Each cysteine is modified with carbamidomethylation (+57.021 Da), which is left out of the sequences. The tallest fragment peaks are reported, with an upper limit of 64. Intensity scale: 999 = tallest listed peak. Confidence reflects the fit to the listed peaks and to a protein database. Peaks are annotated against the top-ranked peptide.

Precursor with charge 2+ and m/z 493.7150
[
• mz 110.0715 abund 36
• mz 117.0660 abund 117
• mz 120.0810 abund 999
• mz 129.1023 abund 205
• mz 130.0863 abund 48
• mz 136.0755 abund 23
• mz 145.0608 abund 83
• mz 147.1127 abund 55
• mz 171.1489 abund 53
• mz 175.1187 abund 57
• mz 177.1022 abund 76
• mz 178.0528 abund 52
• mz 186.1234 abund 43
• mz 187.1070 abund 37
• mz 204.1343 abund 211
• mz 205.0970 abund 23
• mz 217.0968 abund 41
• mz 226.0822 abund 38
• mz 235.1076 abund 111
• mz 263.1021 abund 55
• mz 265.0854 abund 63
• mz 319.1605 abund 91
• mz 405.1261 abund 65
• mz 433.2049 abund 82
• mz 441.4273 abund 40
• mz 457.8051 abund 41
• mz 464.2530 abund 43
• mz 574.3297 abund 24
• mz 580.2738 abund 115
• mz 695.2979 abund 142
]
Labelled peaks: 147.1127 (y1 +K), 204.1343 (y2 +G), 319.1605 (y3 +D), 433.2049 (y4 +N), 580.2738 (y5 +F), 695.2979 (y6 +D), 145.0608 (b2 +SG), 129.1023 (y1-18), 130.0863 (y1-17), 186.1234 (y2-18), 187.1070 (y2-17), 117.0660 (a2), 177.1022 (int(GF-28)), 205.0970 (int(GF)), 235.1076 (int(FD-28)), 263.1021 (int(FD)), 120.0810 (Imm-F)
Peptide matches: {"SGFDFNDGK": "99%"}
Mods: none
Chemical formula: C43H59N11O16
Monoisotopic mass: 985.4141 Da
Precursor mass error: +1.3 ppm
Intensity explained: 81%
Bond coverage: 7 of 8
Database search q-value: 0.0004

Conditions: Sample: Rattus norvegicus. Experimental condition: method: nanoLC-MS/MS, data-dependent acquisition, label-free. The enzyme used for digestion was trypsin.